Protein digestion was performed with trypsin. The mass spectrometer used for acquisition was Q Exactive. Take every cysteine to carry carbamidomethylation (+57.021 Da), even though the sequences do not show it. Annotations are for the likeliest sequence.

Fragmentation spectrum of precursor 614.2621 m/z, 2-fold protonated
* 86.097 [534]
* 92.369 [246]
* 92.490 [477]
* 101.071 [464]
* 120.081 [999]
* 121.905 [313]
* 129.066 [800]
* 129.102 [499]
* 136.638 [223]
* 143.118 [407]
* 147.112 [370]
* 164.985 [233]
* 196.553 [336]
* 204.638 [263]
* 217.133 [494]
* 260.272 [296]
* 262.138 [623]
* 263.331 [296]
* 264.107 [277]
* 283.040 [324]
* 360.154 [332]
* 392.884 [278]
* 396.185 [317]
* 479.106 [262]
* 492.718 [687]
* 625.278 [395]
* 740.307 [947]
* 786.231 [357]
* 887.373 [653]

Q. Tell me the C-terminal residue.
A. It is lysine (K).

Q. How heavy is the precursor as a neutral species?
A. With 1.00728 as the proton mass, (m/z − 1.00728) × 2 = 1226.510 Da.

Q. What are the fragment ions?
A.
147.112: y1 +K
262.138: y2 +D
625.278: y5 +SFE
740.307: y6 +D
887.373: y7 +F
492.718: y8++ +P
129.066: b2 +GA
129.102: y1-H2O
101.071: a2
360.154: DPF internal
120.081: immonium F

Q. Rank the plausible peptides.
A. GADPFDSFEDK
Posterior probability: 99%

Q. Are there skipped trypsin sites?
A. The peptide contains none.

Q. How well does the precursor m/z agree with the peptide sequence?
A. The calculated value is m/z 614.2619, and the resulting error is +0.4 ppm.